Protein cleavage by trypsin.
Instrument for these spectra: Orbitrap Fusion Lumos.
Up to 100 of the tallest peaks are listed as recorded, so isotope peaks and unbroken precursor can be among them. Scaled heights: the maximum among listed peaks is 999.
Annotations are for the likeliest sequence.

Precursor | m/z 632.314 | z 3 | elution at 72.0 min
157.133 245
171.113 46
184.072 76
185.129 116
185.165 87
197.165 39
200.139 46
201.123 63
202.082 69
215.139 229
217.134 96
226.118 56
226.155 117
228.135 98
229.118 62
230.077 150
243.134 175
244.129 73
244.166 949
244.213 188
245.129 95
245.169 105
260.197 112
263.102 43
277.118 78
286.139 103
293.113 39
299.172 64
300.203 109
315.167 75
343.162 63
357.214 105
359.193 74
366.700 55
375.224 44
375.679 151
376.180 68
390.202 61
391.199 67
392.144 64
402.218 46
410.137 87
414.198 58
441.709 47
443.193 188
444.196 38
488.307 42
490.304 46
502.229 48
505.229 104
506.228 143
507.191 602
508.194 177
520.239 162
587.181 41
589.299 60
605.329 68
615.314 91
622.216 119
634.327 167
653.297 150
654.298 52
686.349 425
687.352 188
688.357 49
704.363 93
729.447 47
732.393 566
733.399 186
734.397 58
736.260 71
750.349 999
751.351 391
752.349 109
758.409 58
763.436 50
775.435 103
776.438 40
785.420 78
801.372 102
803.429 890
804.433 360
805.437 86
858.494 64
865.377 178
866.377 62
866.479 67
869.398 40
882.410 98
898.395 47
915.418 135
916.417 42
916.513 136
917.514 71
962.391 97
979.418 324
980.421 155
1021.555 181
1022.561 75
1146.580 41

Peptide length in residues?
Peptide length = 16 residues.

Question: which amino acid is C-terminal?
K = lysine.

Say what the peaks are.
y6 750.349 | y2 244.166 | b7 803.429 | int(DPFM[Oxidation]) 507.191 | b6 732.393 | b12-H2O++ 686.349 | y6 iso1 751.351 | b7 iso1 804.433 | y8 979.418 | int(AI-CO) 157.133 | int(EL-CO) 215.139 | b6 iso1 733.399 | y7 865.377 | int(DPFM[Oxidation]) iso1 508.194 | int(EL) 243.134 | b4 520.239 | y8 iso1 980.421 | y6++ 375.679 | int(ND) 230.077 | y5 653.297 | y4 506.228 | b8 916.513 | y8-CH4SO 915.418 | y2-H2O 226.155 | int(AI) 185.129 | y6 iso2 752.349 | y2 iso1 245.169 | int(DFEL) 505.229 | a7 775.435 | int(IN) 228.135 | y8-NH3 962.391 | int(PF-CO) 217.134 | int(PF) 245.129 | b5-H2O 615.314 | int(FM[Oxidation]D) 410.137 | b7 iso2 805.437 | int(FE) 277.118 | b7-H2O 785.420 | y3 359.193 | b2 244.129 | b8 iso1 917.514 | int(ND-CO) 202.082 | y6++ iso1 376.180 | b3 391.199 | int(DFE) 392.144 | int(AIN) 299.172 | int(IND) 343.162 | y7 iso1 866.377 | int(FEL) 390.202 | y5-CH4SO 589.299 | b6 iso2 734.397 | int(AIND) 414.198 | b2-H2O 226.118 | b6++ 366.700 | y5 iso1 654.298 | b4-H2O 502.229 | int(IN-CO) 200.139 | b7++ 402.218 | int(VA) 171.113 | int(DF) 263.102 | y8-CH4SO iso1 916.417 | a7 iso1 776.438

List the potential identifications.
KDFELVAINDPFM[Oxidation]DPK, probability 99%

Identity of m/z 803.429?
The peak at m/z 803.429 belongs to b7, i.e. the first 7 residues (KDFELVA), charge 1+.